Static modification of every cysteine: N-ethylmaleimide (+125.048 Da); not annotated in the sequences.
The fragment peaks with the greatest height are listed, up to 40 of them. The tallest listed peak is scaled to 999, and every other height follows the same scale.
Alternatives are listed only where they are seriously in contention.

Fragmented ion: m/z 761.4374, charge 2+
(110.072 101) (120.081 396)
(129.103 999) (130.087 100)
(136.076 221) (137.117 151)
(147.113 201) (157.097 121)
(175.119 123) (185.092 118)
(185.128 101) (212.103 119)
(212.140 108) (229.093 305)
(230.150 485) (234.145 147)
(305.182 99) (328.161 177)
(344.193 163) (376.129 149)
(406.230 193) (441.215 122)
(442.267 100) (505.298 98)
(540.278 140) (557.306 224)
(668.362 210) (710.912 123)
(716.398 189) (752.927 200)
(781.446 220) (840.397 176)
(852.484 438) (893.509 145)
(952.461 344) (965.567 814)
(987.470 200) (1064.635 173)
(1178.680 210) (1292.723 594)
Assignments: y1 +K (147.11) | y3 +SA (305.18) | y4 +T (406.23) | y5 +V (505.30) | y6 +Y (668.36) | y7 +L (781.45) | y8 +A (852.48) | y9 +L (965.57) | y10 +V (1064.64) | y11 +N (1178.68) | y12 +N (1292.72) | y13(2+) +K (710.91) | b2 +TK (230.15) | b3 +N (344.19) | b5 +NV (557.31) | y1-H2O (129.10) | y1-NH3 (130.09) | b2-H2O (212.14) | b5-NH3 (540.28) | prec-NH3(2+) (752.93) | int(LA) (185.13) | int(NN) (229.09) | int(NNV) (328.16) | immonium Y (136.08)
ID: TKNNVLALYVTSAK - 0.99
Modifications: none | Elemental formula: C68H116N18O21 | Monoisotopic mass: 1520.8562 Da | Mass error: +2.6 ppm | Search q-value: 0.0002 | Residues whose order the peaks leave open: S12-A13

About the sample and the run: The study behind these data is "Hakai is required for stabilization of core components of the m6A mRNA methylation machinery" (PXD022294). Origin (species): Drosophila melanogaster. Experimental condition: strain: S2R+; material: cells; silac mix: Hakai knockdown (heavy) vs lacZ control knockdown (light), forward. Digestion: trypsin. MS/MS on Q Exactive Plus, fragmentation by HCD.